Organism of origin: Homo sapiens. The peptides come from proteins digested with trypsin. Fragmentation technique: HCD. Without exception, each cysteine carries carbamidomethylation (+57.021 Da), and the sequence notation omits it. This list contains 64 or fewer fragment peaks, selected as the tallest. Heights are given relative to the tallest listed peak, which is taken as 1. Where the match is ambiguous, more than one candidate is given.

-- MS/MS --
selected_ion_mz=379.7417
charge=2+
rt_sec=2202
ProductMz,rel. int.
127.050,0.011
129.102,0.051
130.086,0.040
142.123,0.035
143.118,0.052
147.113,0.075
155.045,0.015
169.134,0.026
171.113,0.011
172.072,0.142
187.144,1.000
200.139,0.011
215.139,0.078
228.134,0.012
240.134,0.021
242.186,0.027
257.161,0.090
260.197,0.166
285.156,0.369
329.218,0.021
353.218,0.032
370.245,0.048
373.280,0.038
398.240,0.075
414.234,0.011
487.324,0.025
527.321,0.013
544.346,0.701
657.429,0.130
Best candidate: TLGNILK
Match probability: 0.80
Could also be: TLGNIIK, 0.15
Neutral mass: 757.469 Da
Peak labels, taking the likeliest candidate: y1+ +K at 147.11 | y2+ +L at 260.20 | y3+ +I at 373.28 | y4+ +N at 487.32 | y5+ +G at 544.35 | y6+ +L at 657.43 | y6++ at 329.22 | b2+ +TL at 215.14 | y1-H2O+ at 129.10 | y1-NH3+ at 130.09 | y2-H2O+ at 242.19 | y5-NH3+ at 527.32 | a2+ at 187.14 | internal LG-CO at 143.12 | internal LG at 171.11 | internal GN at 172.07 | internal NI-CO at 200.14 | internal NI at 228.13 | internal LGN at 285.16 | internal LGNI at 398.24